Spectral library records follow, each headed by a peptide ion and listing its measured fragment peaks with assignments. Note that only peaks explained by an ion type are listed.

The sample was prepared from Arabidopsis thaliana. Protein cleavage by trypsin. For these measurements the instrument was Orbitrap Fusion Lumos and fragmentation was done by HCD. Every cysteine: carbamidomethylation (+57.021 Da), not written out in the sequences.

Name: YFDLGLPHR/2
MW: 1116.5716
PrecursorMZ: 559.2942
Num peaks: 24
110.071 4 immonium H
120.081 29 immonium F
136.076 92 immonium Y
143.118 3 internal LG-CO
171.113 6 internal LG
175.119 21 y1
201.123 5 internal DL-CO
229.118 4 internal DL
235.108 12 internal FD-CO
263.103 9 internal FD
283.144 77 a2
286.140 5 internal DLG
311.139 17 b2
312.178 3 y2
392.204 10 y3-NH3
409.231 58 y3
426.166 42 b3
477.764 4 y8(2+)
522.314 12 y4
579.337 67 y5
692.421 44 y6
790.422 4 y7-NH3
807.448 100 y7
954.515 20 y8
Probability: 0.99

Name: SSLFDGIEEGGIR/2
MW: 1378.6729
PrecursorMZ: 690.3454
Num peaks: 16
120.081 100 immonium F
147.077 11 a2
175.072 10 b2
175.119 28 y1
226.083 35 internal EGG-H2O
244.094 16 internal EGG
270.146 51 b3-H2O
288.157 16 b3
376.188 11 internal LFD
402.248 16 y4
531.291 17 y5
660.334 45 y6
773.417 11 y7
830.440 62 y8
945.466 69 y9
1092.533 48 y10
Probability: 0.99